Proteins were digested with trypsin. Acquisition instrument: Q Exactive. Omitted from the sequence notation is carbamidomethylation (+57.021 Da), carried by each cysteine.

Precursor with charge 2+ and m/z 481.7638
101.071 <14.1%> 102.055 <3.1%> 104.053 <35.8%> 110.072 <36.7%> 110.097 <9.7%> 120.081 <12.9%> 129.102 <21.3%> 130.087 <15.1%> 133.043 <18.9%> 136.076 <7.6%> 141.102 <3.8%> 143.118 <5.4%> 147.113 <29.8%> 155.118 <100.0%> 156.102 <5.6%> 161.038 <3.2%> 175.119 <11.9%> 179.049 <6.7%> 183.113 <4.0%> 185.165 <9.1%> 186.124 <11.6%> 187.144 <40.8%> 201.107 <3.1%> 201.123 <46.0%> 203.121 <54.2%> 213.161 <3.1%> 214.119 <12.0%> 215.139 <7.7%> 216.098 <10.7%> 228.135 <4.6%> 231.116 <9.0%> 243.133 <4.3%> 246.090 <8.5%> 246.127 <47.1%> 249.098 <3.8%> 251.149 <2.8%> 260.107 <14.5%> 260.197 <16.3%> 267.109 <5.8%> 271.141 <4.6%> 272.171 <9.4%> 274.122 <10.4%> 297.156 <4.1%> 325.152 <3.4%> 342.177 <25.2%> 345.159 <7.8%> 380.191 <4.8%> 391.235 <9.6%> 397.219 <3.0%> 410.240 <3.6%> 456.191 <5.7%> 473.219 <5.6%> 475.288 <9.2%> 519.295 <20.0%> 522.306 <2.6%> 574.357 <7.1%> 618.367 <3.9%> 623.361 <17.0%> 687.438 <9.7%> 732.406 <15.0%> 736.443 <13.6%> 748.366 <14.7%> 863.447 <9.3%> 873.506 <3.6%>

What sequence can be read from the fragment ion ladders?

Precursor (2+) at m/z 481.7638: neutral mass 961.513 Da.

y series, C-terminal end first, starting from the mass of water plus a proton (19.018):
y1 147.113: +128.095 = K
y2 260.197: +113.084 = L/I
y3 391.235: +131.038 = M
y? 519.295: +128.060 = a gap (could be Q, or A + G, in either order)
y? 618.367: +99.072 = V
y? 732.406: +114.039 = N
y? 863.447: +131.041 = M
The gap from the last y ion to the whole peptide (MH+) is 99.07, which corresponds to V

b ladder, starting at 1.007 for a proton, read from the N-terminus:
b2 231.116: +230.109 = a gap (could be E + T, or M + V, in either order)
b3 345.159: +114.043 = N

The steps fix VMNV[128.060 Da]MLK, where a mass stands for residues that they leave open. L stands for leucine or isoleucine, which have the same mass.

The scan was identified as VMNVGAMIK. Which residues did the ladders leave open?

128.060 = GA (calculated 128.059)
Calculated mass 961.509 Da; observed 961.513 Da.

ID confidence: firm
Assignments: 203.121 a2; 104.053 immonium M; 147.113 y1; 342.177 NVGA internal; 129.102 y1-H2O; 519.295 y5; 260.197 y2; 130.087 y1-NH3; 732.406 y7; 260.107 GAM internal; 391.235 y3; 863.447 y8; 231.116 b2; 345.159 b3; 271.141 NVG internal; 228.135 VGA internal; 618.367 y6